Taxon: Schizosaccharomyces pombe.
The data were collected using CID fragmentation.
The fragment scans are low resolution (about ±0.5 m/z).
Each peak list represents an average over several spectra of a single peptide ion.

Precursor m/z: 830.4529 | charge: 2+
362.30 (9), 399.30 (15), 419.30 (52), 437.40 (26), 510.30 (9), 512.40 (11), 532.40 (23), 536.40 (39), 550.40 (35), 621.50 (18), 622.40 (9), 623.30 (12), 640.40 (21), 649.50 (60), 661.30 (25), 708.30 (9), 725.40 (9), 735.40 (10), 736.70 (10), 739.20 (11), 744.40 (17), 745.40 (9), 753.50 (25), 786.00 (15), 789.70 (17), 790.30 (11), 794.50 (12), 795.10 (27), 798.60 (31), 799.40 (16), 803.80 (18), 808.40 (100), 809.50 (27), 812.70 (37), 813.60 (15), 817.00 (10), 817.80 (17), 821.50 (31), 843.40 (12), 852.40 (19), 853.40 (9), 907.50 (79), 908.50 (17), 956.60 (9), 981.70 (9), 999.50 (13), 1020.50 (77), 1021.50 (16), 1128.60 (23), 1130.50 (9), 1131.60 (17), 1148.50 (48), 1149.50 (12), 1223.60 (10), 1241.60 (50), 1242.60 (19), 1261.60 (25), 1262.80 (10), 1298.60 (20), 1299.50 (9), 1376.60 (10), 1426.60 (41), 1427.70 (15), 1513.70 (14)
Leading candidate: LGLDLQLVM(ox)ELGQSK, probability 0.99
Molecular formula: C72H126N18O24S
Monoisotopic mass: 1658.8913 Da
Cleavages seen: 12 of 14
Protein's organism: Schizosaccharomyces pombe
Explained peaks: 362.30 y3, 399.30 b4, 419.30 y4, 512.40 b5, 532.40 y5, 623.30 b6-NH3, 640.40 b6, 661.30 y6, 735.40 b7-H2O, 753.50 b7, 790.30 y7-H2O, 808.40 y7, 809.50 y7 isotope, 821.50 precursor-H2O 2+, 852.40 b8, 853.40 b8 isotope, 907.50 y8, 908.50 y8 isotope, 999.50 b9, 1020.50 y9, 1021.50 y9 isotope, 1128.60 b10, 1130.50 y10-H2O, 1131.60 y10-NH3, 1148.50 y10, 1149.50 y10 isotope, 1223.60 b11-H2O, 1241.60 b11, 1242.60 b11 isotope, 1261.60 y11, 1298.60 b12, 1299.50 b12 isotope, 1376.60 y12, 1426.60 b13, 1427.70 b13 isotope, 1513.70 b14